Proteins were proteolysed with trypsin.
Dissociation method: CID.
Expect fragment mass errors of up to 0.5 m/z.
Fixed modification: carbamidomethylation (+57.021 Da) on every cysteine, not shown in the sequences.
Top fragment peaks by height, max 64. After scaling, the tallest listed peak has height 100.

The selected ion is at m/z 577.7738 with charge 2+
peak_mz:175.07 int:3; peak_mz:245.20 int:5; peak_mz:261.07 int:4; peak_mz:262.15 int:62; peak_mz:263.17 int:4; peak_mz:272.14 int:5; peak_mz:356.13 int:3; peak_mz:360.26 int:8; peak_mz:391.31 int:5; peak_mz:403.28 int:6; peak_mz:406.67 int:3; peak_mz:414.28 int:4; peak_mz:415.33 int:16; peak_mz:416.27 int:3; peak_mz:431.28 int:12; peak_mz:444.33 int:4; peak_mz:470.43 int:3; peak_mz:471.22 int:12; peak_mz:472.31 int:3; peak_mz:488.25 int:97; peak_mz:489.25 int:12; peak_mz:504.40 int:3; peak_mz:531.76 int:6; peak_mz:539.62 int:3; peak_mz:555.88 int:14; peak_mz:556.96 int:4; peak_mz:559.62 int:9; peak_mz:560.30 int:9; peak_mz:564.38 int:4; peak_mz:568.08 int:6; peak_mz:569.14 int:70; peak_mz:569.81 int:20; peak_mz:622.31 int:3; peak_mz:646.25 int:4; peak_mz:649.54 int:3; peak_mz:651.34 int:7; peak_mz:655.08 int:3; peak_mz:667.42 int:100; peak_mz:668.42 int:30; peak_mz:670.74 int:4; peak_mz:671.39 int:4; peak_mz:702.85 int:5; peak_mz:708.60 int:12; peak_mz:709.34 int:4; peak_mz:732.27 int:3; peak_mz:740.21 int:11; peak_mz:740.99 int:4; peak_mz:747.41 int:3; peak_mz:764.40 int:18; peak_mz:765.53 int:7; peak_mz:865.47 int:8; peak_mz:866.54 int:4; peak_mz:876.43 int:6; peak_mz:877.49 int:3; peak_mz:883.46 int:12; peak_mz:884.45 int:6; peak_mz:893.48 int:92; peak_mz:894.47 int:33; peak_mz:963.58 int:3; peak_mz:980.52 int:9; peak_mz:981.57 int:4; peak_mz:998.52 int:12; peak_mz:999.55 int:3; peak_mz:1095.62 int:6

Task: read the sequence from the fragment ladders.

The precursor has m/z 577.7738 and charge 2+, which gives a neutral mass of 1153.533 Da.

The y series is read from the C-terminus and starts from water plus a proton (19.018):
y1 175.07: +156.05 = R
y2 262.15: +87.08 = S
y3 391.31: +129.16 = E
y4 504.40: +113.09 = L/I
y5 667.42: +163.02 = Y
y7 883.46: +216.04 = a gap that fits D + T, or E + S (order open)
y8 998.52: +115.06 = D
What remains between the final y ion and the whole peptide (MH+)? 156.02 = R

b ladder, read from the N-terminal end, beginning with a proton (1.007):
b2 272.14: +271.13 = a gap that fits D + R (order open)
b4 488.25: +216.11 = a gap that fits D + T, or E + S (order open)
b5 651.34: +163.09 = Y
b6 764.40: +113.06 = L/I
b7 893.48: +129.08 = E
b8 980.52: +87.04 = S
Remainder from the last b ion to MH+ minus water: 156.01 = R

These singly charged ions give only part of the sequence: RD[216.11 Da]YLESR. L = Leu or Ile.

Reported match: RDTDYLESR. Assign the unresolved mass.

TD accounts for the 216.11 gap (calc. 216.075).
Whole peptide: calculated 1153.536 Da, measured 1153.533.

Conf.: very high
Fragment ions: [(667.42, "y5"), (488.25, "b4"), (893.48, "b7"), (569.14, "precursor-H2O(2+)"), (262.15, "y2"), (894.47, "b7 iso1"), (668.42, "y5 iso1"), (764.40, "b6"), (883.46, "y7"), (998.52, "y8"), (489.25, "b4 iso1"), (471.22, "b4-NH3"), (980.52, "b8"), (765.53, "b6 iso1"), (651.34, "b5"), (884.45, "y7 iso1"), (876.43, "b7-NH3"), (245.20, "y2-NH3"), (272.14, "b2"), (391.31, "y3"), (356.13, "b3-NH3"), (175.07, "y1"), (999.55, "y8 iso1"), (877.49, "b7-NH3 iso1"), (747.41, "b6-NH3"), (504.40, "y4"), (472.31, "b4-NH3 iso1")]